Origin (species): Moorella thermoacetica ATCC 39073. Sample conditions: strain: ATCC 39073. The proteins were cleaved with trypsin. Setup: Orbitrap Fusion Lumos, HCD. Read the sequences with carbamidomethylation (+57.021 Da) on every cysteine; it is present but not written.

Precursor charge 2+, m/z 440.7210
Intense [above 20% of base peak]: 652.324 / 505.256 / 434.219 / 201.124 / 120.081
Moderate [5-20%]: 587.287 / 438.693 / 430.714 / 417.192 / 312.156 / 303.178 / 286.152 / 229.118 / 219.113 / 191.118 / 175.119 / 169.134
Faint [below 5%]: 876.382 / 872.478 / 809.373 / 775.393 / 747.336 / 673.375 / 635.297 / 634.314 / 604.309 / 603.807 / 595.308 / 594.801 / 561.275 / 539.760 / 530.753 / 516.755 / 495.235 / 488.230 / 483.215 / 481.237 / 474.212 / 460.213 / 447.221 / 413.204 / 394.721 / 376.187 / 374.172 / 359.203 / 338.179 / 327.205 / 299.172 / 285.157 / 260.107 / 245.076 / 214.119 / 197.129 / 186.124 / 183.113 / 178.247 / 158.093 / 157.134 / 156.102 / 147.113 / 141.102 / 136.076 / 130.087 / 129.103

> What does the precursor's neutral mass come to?
Evaluating 2 × (m/z − 1.00728) gives 879.427 Da.

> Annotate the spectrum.
175.119 (y1 +R), 303.178 (y3 +GA), 434.219 (y4 +M), 505.256 (y5 +A), 652.324 (y6 +F), 229.118 (b2 +DI), 376.187 (b3 +F), 447.221 (b4 +A), 158.093 (y1-NH3), 286.152 (y3-NH3), 417.192 (y4-NH3), 488.230 (y5-NH3), 201.124 (a2), 191.118 (int. FA-CO), 219.113 (int. FA), 260.107 (int. AMG), 120.081 (imm F)

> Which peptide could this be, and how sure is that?
1. DIFAMGAR 0.99

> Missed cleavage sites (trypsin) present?
No site was missed.

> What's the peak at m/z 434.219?
m/z 434.219, ion y4, the last 4 residues (MGAR), charge 1+.

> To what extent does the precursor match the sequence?
The m/z calculates to 440.7209, so the error is +0.2 ppm.

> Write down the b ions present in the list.
b2, b3 and b4.